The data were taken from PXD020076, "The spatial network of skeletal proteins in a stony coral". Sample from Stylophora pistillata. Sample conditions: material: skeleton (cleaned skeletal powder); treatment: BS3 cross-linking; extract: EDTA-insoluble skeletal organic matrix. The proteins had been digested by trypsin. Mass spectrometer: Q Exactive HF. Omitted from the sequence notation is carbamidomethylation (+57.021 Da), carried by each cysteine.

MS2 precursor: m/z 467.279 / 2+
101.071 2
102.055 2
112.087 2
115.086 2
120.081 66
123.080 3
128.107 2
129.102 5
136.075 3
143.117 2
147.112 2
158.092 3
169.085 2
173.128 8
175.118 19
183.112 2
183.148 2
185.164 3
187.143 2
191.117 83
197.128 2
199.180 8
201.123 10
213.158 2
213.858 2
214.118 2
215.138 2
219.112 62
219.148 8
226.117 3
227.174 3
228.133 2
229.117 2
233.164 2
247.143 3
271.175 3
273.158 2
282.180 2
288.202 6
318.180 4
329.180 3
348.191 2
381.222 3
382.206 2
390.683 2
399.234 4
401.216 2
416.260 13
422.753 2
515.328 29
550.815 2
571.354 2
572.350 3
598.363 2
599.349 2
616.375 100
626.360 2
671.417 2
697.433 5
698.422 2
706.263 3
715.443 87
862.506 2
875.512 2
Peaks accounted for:
- y1 +R, 175.12
- y2 +I, 288.20
- y3 +Q, 416.26
- y4 +V, 515.33
- y5 +T, 616.38
- y6 +V, 715.44
- y7 +F, 862.51
- b2 +AF, 219.11
- b3 +V, 318.18
- y1-NH3, 158.09
- y2-NH3, 271.18
- y3-NH3, 399.23
- y5-H2O, 598.36
- y5-NH3, 599.35
- y6-H2O, 697.43
- y6-NH3, 698.42
- y7-H2O²⁺, 422.75
- b4-H2O, 401.22
- a2, 191.12
- int. VT-CO, 173.13
- int. VT-H2O, 183.11
- int. VT, 201.12
- int. FV-CO, 219.15
- int. VQ, 228.13
- int. FV, 247.14
- int. TVQ, 329.18
- int. FVT, 348.19
- immonium Q, 101.07
- immonium R-NH3, 112.09
- immonium F, 120.08
Proposed peptides:
#1 AFVTVQIR (confidence 99%)
PTMs: none
Formula: C43H72N12O11
Theoretical neutral mass: 932.5444 Da
Bond coverage: 7 of 7
Protein: Protein dachsous (ds, A0A2B4RUG8)
Residues: 2440-2447
Order taken from the database: none